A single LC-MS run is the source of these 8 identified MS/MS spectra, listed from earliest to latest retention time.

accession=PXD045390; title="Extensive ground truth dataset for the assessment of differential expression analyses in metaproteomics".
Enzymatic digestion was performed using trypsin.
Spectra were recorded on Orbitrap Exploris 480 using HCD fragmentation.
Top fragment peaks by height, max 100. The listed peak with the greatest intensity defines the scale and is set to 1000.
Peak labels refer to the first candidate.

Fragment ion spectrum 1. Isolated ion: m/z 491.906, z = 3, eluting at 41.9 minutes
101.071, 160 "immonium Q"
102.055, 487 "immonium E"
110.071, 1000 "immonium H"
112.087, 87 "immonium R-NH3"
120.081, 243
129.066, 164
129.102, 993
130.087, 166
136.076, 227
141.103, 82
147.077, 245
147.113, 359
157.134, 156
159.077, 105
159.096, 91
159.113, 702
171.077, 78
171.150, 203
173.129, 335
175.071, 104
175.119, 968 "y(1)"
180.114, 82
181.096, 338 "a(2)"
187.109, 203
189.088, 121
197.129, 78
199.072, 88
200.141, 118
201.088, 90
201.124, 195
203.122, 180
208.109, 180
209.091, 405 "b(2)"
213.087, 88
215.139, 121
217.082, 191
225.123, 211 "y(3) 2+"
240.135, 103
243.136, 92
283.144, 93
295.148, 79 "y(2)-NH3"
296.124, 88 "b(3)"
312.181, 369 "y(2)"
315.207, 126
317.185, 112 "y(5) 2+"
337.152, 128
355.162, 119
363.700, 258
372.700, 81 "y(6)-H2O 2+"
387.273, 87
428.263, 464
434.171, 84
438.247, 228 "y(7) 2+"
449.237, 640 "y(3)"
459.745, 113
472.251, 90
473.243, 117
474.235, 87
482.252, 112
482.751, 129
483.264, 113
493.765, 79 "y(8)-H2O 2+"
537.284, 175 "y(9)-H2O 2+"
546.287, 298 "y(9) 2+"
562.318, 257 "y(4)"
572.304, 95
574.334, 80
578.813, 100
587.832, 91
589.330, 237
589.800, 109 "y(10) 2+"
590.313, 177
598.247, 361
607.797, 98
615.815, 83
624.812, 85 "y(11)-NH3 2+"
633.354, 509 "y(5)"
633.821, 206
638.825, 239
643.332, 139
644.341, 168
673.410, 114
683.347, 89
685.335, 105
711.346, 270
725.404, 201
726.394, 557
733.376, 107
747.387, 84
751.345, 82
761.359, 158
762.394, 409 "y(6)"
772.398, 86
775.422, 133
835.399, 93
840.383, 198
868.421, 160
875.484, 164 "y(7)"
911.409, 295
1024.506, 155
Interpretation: [Gln->pyro-Glu]-QPSSSELEALHHR
Est. probability: 0.99
Formula: C62H96N20O22
Share of listed intensity explained: 36%
Cleavages seen: 10 of 12
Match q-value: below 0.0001

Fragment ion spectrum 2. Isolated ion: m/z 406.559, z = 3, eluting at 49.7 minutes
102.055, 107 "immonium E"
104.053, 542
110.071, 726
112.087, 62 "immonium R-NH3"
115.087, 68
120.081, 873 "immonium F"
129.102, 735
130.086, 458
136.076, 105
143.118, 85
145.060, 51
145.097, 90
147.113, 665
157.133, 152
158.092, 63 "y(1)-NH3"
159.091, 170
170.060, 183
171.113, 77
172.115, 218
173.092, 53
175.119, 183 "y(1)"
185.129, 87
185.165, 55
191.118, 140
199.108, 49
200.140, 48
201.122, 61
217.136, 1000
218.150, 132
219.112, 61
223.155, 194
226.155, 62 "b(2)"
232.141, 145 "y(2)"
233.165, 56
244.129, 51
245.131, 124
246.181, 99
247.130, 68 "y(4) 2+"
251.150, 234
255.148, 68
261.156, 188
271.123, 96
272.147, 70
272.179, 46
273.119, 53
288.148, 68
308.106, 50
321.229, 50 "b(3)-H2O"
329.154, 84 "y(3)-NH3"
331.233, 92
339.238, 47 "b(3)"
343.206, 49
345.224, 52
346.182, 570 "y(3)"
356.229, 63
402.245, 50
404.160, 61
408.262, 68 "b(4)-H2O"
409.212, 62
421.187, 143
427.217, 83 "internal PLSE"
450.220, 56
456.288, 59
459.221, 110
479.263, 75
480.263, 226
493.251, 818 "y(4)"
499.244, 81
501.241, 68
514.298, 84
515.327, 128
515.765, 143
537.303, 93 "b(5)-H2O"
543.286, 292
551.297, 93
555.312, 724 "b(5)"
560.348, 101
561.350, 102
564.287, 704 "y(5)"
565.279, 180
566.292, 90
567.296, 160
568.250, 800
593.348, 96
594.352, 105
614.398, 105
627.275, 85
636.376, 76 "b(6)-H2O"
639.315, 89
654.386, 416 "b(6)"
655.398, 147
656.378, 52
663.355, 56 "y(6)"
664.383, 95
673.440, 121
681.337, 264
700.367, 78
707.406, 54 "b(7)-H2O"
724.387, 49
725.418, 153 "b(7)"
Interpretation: KPLSEVAFNGR
Est. probability: 0.99
Formula: C54H88N16O16
Share of listed intensity explained: 31%
Cleavages seen: 8 of 10
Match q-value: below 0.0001

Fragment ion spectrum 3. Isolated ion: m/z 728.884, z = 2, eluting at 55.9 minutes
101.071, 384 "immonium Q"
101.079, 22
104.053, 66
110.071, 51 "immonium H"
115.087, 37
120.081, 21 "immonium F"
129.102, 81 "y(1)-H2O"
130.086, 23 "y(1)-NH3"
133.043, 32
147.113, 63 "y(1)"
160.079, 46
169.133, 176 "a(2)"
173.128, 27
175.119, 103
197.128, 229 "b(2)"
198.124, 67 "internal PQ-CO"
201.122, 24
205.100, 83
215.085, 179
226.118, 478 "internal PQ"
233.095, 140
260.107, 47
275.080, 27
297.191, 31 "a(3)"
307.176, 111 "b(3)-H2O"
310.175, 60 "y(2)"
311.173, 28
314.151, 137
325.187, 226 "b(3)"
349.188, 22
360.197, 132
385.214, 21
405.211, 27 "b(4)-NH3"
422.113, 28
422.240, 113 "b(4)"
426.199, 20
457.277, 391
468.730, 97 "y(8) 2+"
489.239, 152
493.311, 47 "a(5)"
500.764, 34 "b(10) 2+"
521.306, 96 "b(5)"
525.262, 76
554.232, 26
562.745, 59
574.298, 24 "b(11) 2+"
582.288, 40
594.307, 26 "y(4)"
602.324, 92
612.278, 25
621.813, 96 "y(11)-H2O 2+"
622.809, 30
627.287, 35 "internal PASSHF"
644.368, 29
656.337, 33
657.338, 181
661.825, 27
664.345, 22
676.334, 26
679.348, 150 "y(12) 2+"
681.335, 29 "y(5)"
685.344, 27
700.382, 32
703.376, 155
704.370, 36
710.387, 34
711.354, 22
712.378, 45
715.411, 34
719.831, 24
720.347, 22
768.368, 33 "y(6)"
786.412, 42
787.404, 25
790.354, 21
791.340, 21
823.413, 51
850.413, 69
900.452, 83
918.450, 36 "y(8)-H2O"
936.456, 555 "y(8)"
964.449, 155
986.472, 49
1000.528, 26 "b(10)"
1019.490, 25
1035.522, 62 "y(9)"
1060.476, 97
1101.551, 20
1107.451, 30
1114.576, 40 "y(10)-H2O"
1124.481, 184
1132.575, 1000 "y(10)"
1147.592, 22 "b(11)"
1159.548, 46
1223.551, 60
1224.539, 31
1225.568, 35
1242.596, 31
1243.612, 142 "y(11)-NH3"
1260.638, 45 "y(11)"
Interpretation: VPQPVPASSHFYK
Est. probability: 0.99
Formula: C69H101N17O18
Share of listed intensity explained: 55%
Cleavages seen: 11 of 12
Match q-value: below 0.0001
Taxon: Rhizobium johnstonii
Further peaks fit a co-eluting peptide: MTVC[Carbamidomethyl]NM[Oxidation]TIEGGAR/2 at m/z 728.32, with y(1) 175.119, b(2) 233.095, y(4) 360.197, y(5) 489.239, y(6) 602.324, y(7) 703.376, y(8) 850.413, y(9) 964.449, y(10) 1124.481, y(11) 1223.551

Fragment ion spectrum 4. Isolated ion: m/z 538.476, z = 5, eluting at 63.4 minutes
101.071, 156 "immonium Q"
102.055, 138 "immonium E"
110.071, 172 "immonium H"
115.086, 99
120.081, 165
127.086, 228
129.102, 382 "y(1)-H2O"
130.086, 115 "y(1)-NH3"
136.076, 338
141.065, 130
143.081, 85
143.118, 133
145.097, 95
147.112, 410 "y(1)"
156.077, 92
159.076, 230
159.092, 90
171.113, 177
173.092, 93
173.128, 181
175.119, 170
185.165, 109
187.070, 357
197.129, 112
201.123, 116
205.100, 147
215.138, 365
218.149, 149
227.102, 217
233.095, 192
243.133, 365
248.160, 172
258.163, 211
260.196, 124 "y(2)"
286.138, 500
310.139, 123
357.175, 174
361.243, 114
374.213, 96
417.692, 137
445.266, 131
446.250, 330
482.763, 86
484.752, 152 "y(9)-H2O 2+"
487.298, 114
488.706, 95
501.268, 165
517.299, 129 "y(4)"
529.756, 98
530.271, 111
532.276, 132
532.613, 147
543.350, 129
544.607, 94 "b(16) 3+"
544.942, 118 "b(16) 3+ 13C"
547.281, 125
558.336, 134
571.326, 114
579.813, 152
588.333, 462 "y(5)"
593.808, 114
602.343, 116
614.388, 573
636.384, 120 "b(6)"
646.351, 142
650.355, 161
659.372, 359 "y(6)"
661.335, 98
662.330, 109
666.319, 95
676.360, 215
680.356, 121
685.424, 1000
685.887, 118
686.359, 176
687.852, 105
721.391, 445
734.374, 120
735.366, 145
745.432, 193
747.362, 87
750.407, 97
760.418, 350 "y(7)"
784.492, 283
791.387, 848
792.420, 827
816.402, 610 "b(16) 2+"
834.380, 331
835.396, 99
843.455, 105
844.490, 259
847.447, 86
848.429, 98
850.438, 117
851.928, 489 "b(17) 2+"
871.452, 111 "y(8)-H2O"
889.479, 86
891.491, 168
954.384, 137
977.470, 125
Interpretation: KVHALSIGENSVHGSDAPETAAQEIK
Est. probability: 0.90
Formula: C114H186N34O41
Share of listed intensity explained: 22%
Cleavages seen: 9 of 25
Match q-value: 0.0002

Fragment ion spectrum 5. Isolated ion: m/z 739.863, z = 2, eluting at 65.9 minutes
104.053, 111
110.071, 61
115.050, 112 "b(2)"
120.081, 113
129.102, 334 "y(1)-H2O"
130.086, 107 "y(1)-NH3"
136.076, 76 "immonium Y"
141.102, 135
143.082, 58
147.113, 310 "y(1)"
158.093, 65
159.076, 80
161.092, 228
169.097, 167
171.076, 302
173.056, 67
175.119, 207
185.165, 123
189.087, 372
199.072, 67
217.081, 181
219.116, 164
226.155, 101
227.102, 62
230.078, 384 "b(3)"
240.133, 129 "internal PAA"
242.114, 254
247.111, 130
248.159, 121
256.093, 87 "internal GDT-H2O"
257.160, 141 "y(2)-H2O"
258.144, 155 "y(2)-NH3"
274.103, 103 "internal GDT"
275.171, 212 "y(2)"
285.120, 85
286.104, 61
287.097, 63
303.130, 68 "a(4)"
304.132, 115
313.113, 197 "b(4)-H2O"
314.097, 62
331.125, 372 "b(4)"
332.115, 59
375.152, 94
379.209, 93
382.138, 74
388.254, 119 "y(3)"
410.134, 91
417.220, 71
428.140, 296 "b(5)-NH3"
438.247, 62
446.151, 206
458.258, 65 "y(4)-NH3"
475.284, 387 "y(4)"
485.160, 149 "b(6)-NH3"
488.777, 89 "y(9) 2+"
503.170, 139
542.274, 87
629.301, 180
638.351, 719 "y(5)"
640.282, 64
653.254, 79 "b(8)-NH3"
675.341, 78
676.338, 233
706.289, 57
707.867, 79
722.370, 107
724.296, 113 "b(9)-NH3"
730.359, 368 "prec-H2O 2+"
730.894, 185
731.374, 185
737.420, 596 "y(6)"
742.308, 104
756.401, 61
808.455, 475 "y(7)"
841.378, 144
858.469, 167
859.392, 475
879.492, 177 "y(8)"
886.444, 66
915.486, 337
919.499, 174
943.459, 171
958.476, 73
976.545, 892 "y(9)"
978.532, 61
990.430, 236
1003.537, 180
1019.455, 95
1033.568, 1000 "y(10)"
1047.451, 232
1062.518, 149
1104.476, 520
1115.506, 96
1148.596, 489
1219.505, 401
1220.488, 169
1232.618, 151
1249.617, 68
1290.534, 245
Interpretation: GGDTNGPAAVYSIQK as its M+1 isotope
Est. probability: 0.90
Formula: C63H100N18O23
Share of listed intensity explained: 44%
Cleavages seen: 13 of 14
Further peaks fit a co-eluting peptide: TSADGGMETSYGFR/2 at m/z 739.81, with y(1) 175.119, b(2) 189.087, b(4) 375.152, y(3) 379.209, y(4) 542.274, y(5) 629.301, y(7) 859.392, y(8) 990.430, y(9) 1047.451, y(10) 1104.476, y(11) 1219.505, y(12) 1290.534

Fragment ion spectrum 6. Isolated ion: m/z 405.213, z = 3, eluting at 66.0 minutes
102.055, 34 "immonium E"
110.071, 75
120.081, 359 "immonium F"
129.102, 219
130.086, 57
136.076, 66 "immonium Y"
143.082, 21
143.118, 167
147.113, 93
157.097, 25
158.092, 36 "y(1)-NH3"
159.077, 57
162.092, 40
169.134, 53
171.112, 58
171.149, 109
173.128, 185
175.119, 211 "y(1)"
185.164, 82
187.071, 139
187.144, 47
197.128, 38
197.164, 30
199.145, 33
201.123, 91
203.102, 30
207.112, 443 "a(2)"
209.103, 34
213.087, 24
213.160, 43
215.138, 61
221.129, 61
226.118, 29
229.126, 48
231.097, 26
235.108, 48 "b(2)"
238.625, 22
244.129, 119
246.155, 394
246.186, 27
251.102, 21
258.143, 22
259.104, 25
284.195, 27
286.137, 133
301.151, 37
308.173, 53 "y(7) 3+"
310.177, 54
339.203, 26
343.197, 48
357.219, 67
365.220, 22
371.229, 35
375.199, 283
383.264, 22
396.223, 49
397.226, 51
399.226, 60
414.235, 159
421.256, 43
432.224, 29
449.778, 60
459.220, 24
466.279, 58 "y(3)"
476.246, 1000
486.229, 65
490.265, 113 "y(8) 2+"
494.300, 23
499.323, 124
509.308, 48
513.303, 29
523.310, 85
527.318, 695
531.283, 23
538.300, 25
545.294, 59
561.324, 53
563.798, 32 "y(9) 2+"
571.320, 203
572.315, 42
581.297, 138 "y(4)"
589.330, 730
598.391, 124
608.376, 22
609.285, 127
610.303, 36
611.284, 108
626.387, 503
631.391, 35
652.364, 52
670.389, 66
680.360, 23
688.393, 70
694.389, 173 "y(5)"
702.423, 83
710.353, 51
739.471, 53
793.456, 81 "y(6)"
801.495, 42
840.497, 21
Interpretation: SFGEVLDKYR
Est. probability: 0.99
Formula: C55H84N14O17
Share of listed intensity explained: 18%
Cleavages seen: 8 of 9
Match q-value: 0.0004
Further peaks fit a co-eluting peptide: KDLGIVLTEAR/3 at m/z 405.58, with b(2) 244.129, y(2) 246.155, y(3) 375.199, b(4) 414.235, y(4) 476.246, b(5) 527.318, y(5) 589.330, b(6) 626.387, b(7) 739.471

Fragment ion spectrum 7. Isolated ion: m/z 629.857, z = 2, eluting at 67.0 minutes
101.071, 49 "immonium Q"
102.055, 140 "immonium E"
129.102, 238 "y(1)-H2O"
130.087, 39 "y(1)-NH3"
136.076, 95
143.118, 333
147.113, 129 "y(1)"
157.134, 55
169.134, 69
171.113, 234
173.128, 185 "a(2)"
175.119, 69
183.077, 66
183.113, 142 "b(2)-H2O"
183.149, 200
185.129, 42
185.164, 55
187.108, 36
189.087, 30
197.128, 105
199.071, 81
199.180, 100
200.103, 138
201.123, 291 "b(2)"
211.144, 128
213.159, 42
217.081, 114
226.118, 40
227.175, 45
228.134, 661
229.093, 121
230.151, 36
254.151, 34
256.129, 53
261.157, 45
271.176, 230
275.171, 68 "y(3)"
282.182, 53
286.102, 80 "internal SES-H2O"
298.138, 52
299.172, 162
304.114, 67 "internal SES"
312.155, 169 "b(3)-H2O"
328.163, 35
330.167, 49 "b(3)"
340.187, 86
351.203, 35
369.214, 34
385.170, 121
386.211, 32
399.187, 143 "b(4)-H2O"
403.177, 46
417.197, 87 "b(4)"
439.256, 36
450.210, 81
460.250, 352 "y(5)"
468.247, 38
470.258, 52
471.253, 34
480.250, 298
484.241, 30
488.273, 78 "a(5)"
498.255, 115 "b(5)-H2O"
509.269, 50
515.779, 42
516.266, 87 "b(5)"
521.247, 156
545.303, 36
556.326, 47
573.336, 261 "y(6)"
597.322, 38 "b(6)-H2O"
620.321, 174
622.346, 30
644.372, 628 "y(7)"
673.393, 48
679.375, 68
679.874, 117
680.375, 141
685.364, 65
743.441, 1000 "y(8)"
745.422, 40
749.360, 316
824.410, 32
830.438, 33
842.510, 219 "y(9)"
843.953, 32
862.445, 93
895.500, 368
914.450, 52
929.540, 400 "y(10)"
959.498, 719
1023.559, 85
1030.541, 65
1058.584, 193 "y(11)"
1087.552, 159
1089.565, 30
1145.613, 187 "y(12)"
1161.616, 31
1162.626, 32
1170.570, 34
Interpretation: LSESVVALGQGAK
Est. probability: 0.99
Formula: C54H95N15O19
Share of listed intensity explained: 42%
Cleavages seen: 10 of 12
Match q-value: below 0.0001
Further peaks fit a co-eluting peptide: AVGAPIEVAGM[Oxidation]AR/2 at m/z 629.34, with b(2) 171.113, y(1) 175.119, b(3) 228.134, b(4) 299.172, y(4) 450.210, y(5) 521.247, y(6) 620.321, y(7) 749.360, y(8) 862.445, y(9) 959.498, y(10) 1030.541, y(11) 1087.552

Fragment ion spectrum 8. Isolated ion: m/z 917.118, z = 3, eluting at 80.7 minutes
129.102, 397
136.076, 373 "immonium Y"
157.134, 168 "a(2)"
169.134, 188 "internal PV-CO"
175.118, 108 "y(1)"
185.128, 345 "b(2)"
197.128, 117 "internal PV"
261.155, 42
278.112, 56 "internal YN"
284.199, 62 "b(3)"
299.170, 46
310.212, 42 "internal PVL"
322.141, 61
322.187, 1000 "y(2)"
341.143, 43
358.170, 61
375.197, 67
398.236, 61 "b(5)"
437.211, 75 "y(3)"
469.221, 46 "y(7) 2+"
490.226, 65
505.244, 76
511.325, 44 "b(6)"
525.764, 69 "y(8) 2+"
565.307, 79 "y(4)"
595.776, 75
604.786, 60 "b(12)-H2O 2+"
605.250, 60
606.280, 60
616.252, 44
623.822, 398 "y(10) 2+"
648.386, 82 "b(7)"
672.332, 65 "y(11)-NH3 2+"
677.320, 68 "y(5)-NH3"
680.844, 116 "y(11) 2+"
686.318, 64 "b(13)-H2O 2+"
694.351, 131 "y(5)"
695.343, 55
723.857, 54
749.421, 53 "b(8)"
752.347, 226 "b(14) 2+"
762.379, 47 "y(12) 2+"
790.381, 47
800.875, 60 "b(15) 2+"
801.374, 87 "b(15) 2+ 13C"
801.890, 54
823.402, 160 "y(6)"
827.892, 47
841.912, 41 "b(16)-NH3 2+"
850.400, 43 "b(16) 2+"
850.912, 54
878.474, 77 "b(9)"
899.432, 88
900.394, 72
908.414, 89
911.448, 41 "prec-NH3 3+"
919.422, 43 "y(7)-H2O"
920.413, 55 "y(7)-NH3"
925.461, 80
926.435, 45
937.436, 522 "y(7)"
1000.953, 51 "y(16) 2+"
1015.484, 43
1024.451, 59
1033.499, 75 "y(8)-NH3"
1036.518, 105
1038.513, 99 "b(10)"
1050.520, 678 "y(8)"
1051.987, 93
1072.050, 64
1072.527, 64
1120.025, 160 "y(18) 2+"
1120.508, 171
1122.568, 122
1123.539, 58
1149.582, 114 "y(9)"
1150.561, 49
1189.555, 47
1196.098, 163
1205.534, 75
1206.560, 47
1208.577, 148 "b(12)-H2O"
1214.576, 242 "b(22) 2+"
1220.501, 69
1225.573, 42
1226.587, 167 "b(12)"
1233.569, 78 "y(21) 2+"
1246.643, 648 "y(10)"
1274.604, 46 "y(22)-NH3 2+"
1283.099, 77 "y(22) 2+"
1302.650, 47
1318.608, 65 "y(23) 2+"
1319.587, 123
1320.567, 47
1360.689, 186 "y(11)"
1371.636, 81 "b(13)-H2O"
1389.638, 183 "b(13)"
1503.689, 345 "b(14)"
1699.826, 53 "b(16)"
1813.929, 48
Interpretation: IAVGGIHTEC[Carbamidomethyl]STYNPVLNEEKDFR
Est. probability: 0.99
Formula: C119H185N33O40S
Share of listed intensity explained: 73%
Cleavages seen: 21 of 23
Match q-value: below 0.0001
Further peaks fit a co-eluting peptide: NDKFTAGVQALGVKEDGVGAAIDDNNK/3 at m/z 916.13, with y(2) 261.155, b(3) 358.170, y(3) 375.197, y(4) 490.226, y(5) 605.250